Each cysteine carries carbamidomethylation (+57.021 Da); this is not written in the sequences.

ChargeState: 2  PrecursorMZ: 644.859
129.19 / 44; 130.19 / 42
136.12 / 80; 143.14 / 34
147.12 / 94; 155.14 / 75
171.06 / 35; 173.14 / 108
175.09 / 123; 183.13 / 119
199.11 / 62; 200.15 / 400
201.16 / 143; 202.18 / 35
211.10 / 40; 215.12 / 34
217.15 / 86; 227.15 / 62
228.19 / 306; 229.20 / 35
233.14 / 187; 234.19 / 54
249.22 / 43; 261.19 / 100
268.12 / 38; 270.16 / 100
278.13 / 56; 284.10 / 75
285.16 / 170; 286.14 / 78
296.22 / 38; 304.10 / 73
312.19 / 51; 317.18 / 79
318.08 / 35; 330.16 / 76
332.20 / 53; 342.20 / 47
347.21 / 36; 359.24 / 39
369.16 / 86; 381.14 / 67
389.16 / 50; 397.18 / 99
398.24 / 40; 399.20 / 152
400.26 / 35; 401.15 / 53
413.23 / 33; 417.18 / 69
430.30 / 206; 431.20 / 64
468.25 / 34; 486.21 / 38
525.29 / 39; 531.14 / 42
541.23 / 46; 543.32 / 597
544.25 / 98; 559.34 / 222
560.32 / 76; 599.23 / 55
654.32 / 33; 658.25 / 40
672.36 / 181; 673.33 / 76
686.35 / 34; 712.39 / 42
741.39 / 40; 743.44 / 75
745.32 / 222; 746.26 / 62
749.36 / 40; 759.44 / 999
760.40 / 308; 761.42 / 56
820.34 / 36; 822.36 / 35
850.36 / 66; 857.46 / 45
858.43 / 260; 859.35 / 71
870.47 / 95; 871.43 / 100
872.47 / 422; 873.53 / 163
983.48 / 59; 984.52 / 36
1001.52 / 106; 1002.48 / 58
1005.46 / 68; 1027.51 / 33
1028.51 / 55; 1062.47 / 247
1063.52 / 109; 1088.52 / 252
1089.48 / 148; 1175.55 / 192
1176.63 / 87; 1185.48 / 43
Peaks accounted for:
| m/z | ion |
|---|---|
| 759.44 | y7 |
| 872.47 | y8 |
| 760.40 | y7 13C |
| 228.19 | y2-H2O |
| 1088.52 | y10 |
| 559.34 | y5 |
| 430.30 | y4 |
| 1175.55 | y11 |
| 672.36 | y6 |
| 873.53 | y8 13C |
| 399.20 | b4-H2O |
| 1089.48 | y10 13C |
| 175.09 | y1 |
| 183.13 | b2-H2O |
| 173.14 | a2 |
| 1001.52 | y9 |
| 270.16 | b3-H2O |
| 1176.63 | y11 13C |
| 673.33 | y6 13C |
| 560.32 | y5 13C |
| 417.18 | b4 |
| 431.20 | y4 13C |
| 983.48 | y9-H2O |
| 1002.48 | y9 13C |
| 599.23 | b6-H2O |
| 389.16 | a4 |
| 342.20 | y3-NH3 |
| 541.23 | y5-H2O |
| 712.39 | b7-H2O |
| 741.39 | y7-H2O |
| 359.24 | y3 |
| 400.26 | b4-H2O 13C |
| 413.23 | y4-NH3 |
| 654.32 | y6-H2O |
Possible sequences:
  LSSEISLEAIAR 99%
Molecular formula: C55H97N15O20
Monoisotopic mass: 1287.7034 Da
Share of listed intensity explained: 47%
Measured neutral mass: 1287.703 Da
Residues the ladder does not order: I10-A11

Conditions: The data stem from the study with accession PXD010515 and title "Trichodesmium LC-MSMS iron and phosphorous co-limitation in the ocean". This sample is of Trichodesmium erythraeum IMS101 origin. Sample details: strain: IMS101. Proteolytic enzyme: trypsin. Spectra were acquired on Orbitrap Fusion. Expect fragment mass errors of up to 0.5 m/z.